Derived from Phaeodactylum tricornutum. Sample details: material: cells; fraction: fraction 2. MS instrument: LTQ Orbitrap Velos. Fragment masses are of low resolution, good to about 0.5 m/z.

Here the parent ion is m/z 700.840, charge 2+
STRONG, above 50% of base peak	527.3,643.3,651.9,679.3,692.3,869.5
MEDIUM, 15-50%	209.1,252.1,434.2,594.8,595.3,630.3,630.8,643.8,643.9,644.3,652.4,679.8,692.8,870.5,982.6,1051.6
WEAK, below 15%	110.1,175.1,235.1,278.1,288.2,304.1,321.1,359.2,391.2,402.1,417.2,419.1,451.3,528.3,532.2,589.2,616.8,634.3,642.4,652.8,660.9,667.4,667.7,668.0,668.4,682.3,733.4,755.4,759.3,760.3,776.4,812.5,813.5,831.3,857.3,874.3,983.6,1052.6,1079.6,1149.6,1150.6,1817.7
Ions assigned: 175.1 [y1 +R] | 982.6 [y8] | 419.1 [b1 +(+304.21)-N] | 1079.6 [b7] | 304.1 [y2-H2O] | 417.2 [y3-H2O] | 1051.6 [a7] | 869.5 [y7 or b5] | 651.9 [precursor-H3PO4 2+] | 692.3 [precursor-H2O 2+] | 692.8 [precursor-NH3 2+] | 983.6 [y8 isotope]
Rank 1: (+304.21)-NLAS(+79.97)VPP(+15.99)M(+15.99)R (prob. 55%) or (+304.21)-NLAS(+79.97)VP(+15.99)PM(+15.99)R (prob. 35%)
Too few site-determining ions to place the modification firmly.
Measured neutral mass: 1399.665 Da